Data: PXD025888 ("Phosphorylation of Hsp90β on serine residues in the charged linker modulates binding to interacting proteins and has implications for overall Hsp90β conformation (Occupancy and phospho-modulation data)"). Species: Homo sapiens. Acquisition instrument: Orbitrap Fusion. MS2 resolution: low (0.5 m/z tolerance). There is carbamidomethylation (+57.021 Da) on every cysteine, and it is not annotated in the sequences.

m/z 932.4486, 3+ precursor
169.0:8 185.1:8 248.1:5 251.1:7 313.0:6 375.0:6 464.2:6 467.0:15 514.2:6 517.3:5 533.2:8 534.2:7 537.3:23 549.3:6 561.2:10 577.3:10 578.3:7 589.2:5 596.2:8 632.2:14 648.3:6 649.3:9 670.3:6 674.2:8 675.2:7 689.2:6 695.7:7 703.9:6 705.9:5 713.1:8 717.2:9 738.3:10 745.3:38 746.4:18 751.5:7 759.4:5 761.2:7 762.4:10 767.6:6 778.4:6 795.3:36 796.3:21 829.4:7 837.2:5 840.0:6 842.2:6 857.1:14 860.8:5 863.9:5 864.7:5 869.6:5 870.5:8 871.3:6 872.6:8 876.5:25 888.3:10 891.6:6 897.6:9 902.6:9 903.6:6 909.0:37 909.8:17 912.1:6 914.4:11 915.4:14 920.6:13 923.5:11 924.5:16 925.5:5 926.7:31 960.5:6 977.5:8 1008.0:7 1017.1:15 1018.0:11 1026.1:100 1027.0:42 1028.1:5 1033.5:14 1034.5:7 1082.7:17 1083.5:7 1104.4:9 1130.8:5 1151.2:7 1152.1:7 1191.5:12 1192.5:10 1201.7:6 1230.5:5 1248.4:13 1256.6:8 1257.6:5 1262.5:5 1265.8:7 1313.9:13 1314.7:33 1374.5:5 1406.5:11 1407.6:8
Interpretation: APPQTHLPSGASSGTGSASATHGGGSPPGTR(+10) (99%)
PTMs: a heavy SILAC label on R31 | Chemical formula: C108[13C]6H181N35[15N]4O43 | Calculated mass: 2794.3258 Da | Bonds covered: 18 of 30 | Protein's organism: Homo sapiens
Peak labels: y1 (185.1), y5 (537.3), y8 (738.3), y9 (795.3), y10^2+ (467.0), y11 (1033.5), y12 (1104.4), y13 (1191.5), y13^2+ (596.2), y14 (1262.5), y16 (1406.5), y16^2+ (703.9), y23^2+ (977.5), y24^2+ (1026.1), y25^2+ (1082.7), y26^2+ (1151.2), y27^2+ (1201.7), y28^2+ (1265.8), y29^2+ (1313.9), y29^3+ (876.5), y30^3+ (909.0), b2 (169.0), b7 (745.3), y10-18 (914.4), y10-17 (915.4), y24-18^2+ (1017.1), b21-18^2+ (923.5), b6 or y14^2+ (632.2), parent-18^3+ (926.7), b7 M+1 (746.4), y9 M+1 (796.3), y11 M+1 (1034.5), y13 M+1 (1192.5), y16 M+1 (1407.6)